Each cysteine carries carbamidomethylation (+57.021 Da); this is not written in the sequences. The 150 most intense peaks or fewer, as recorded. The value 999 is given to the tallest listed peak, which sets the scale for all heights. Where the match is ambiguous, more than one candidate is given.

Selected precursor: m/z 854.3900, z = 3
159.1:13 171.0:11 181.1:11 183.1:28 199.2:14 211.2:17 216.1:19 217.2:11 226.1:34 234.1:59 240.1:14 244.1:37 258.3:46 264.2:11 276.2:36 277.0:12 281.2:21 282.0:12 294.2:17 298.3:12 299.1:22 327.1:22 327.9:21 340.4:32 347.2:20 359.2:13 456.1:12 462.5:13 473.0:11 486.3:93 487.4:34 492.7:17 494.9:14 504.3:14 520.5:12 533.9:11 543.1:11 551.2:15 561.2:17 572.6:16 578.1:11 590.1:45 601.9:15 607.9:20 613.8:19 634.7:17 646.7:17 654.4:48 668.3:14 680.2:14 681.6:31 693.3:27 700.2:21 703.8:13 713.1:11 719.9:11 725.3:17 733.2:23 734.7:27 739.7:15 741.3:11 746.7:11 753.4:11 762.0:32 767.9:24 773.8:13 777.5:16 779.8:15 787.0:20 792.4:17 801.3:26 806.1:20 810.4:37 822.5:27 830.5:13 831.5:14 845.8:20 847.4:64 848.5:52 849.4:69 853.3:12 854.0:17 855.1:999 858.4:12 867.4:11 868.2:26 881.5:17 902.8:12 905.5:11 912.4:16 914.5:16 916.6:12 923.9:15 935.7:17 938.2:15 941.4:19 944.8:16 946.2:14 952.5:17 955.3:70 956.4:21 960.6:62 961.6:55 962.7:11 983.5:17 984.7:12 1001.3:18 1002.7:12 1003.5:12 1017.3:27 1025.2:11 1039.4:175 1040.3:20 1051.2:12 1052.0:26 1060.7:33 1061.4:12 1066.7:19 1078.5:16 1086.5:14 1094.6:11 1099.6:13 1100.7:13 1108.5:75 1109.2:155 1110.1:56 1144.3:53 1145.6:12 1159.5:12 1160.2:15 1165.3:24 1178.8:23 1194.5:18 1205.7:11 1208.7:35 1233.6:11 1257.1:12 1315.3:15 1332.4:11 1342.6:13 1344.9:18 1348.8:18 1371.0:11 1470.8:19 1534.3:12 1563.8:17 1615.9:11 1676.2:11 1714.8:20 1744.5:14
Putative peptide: ENTPSGFN(deam)HLDDCILNTQEVEK - 0.40; or ENTPSGFNHLDDCILNTQEVEK selected as M+1 - 0.25; or ENTPSGFNHLDDCILNTQ(deam)EVEK - 0.20; or ENTPSGFNHLDDCILN(deam)TQEVEK - 0.10
Protein match: Protein FAM13A (FAM13A, O94988)
Species: Homo sapiens
Annotation for the leading candidate: 216.1: a(2), 226.1: b(2)-18, 244.1: b(2), 276.2: y(2), 486.3: y(4)-18, 504.3: y(4), 792.4: b(14)-18^2+, 801.3: b(14)^2+, 847.4: y(7), 960.6: y(8), 1017.3: y(17)^2+, 1060.7: y(18)^2+, 1109.2: y(19)^2+, 1159.5: y(20)^2+, 1233.6: y(10), 1348.8: y(11), 1714.8: b(15)

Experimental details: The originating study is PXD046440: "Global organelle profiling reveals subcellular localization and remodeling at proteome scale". The study's record names Homo sapiens and Human coronavirus OC43. Experimental condition: strain: HEK293; material: cells. The peptides come from proteins digested with trypsin. Tandem mass spectra were obtained on Orbitrap Fusion Lumos by means of HCD fragmentation. Fragment m/z values are accurate only to about 0.5.